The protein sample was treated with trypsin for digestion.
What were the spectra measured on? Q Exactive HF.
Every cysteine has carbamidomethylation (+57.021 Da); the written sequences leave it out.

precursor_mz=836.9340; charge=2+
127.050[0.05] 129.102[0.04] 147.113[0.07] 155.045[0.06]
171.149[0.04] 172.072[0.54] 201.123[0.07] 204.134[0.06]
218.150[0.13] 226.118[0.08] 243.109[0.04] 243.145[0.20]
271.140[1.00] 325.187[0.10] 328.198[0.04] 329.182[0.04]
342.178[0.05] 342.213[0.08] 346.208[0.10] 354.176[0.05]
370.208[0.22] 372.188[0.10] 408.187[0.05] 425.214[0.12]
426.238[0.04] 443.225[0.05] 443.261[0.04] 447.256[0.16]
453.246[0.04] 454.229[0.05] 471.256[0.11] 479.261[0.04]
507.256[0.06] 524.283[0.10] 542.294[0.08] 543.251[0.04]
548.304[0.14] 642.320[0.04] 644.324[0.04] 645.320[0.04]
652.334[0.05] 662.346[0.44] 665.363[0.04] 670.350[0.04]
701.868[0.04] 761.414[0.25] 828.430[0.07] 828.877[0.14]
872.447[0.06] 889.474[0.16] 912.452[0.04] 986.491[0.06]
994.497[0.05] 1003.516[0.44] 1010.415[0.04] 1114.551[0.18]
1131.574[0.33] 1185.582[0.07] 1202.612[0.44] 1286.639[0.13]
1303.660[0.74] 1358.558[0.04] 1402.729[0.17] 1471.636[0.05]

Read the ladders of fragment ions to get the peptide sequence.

A precursor at m/z 836.9340 with charge 2+ means a neutral mass of 1671.853 Da.

Reading from the C-terminal end, the y series starts at water plus a proton (19.018):
y1 147.113: +128.095 = K
y2 218.150: +71.037 = A
y3 346.208: +128.058 = Q
y4 447.256: +101.048 = T
y5 548.304: +101.048 = T
y6 662.346: +114.042 = N
y7 761.414: +99.068 = V
y8 889.474: +128.060 = Q
y9 1003.516: +114.042 = N
y10 1131.574: +128.058 = Q
y11 1202.612: +71.038 = A
y12 1303.660: +101.048 = T
y13 1402.729: +99.069 = V
Delta mass, final y ion to intact peptide (MH+): 270.13 = a gap, perhaps N + R

In the b series, reading runs from the N-terminus and begins at a proton (1.007):
b2 172.072: +171.065 = a gap, perhaps G + N
b3 271.140: +99.068 = V
b4 370.208: +99.068 = V
b5 471.256: +101.048 = T
b6 542.294: +71.038 = A
b7 670.350: +128.056 = Q
b9 912.452: +242.102 = a gap, perhaps N + Q

What the steps support is <171.065>VVTAQNQVNTTQAK; they leave the rest open.

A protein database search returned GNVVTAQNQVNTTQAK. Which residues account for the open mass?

Gap 171.065 -> GN (171.064)
The whole peptide comes to 1671.854 Da, against 1671.853 measured.

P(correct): 0.99
Ion assignments:
ion	m/z
y1	147.113
y2	218.150
y3	346.208
y4	447.256
y5	548.304
y6	662.346
y7	761.414
y8	889.474
y9	1003.516
y10	1131.574
y11	1202.612
y12	1303.660
y12²⁺	652.334
y13	1402.729
y13²⁺	701.868
b2	172.072
b3	271.140
b4	370.208
b5	471.256
b6	542.294
b7	670.350
b9	912.452
y1-H2O	129.102
y2-NH3	201.123
y3-H2O	328.198
y3-NH3	329.182
y6-NH3	645.320
y8-NH3	872.447
y9-NH3	986.491
y10-NH3	1114.551
y11-NH3	1185.582
y12-NH3	1286.639
b2-NH3	155.045
b5-H2O	453.246
b5-NH3	454.229
b6-H2O	524.283
b10-NH3	994.497
a3	243.145
a4	342.213
a5	443.261
QN internal	243.109
NQV internal	342.178
QVNT internal	443.225